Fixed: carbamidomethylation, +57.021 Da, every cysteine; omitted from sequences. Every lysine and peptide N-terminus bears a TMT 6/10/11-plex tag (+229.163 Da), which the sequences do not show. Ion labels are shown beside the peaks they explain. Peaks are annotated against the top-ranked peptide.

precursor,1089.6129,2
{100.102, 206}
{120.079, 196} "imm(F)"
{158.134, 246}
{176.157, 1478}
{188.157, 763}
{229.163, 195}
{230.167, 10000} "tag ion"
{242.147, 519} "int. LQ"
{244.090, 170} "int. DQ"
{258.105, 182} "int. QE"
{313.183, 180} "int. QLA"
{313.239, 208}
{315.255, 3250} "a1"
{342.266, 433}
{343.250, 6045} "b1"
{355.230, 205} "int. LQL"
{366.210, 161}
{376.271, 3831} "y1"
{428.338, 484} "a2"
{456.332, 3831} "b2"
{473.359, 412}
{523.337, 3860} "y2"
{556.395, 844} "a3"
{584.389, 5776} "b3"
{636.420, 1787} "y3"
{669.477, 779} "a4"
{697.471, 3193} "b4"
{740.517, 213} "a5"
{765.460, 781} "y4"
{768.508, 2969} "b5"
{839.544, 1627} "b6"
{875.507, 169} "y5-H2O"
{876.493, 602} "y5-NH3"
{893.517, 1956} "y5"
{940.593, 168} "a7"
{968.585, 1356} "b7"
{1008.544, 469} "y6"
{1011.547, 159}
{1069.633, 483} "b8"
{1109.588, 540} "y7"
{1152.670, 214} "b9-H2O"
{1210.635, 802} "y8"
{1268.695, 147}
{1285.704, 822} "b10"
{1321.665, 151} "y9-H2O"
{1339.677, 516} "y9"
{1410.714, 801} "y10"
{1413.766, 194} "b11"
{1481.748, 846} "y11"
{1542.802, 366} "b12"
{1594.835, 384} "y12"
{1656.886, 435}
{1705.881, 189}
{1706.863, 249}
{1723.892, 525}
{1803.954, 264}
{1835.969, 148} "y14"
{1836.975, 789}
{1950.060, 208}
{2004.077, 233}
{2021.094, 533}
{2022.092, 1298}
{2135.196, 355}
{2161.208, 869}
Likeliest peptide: ILQLAAETTDQEIFK, high
PTMs: only the fixed ones | Molecular formula: C93[13C]8H166N20[15N]2O30 | Intensity explained: 86% | Bonds covered: 14 of 14 | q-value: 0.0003 | From protein: phosphatidylinositol 3-kinase (NEMVEDRAFT_v1g242402, A7S2J3) | Location: 488-502 | Protein's organism: Nematostella vectensis | Neutral mass: 2177.211 Da | Order not shown by the fragments: none

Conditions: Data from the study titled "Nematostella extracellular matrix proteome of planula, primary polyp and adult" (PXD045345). The sample under study is from Nematostella vectensis. Sample conditions: material: decellularized mesoglea (extracellular matrix). Protease for the digest: trypsin. Note that the instrument was Q Exactive.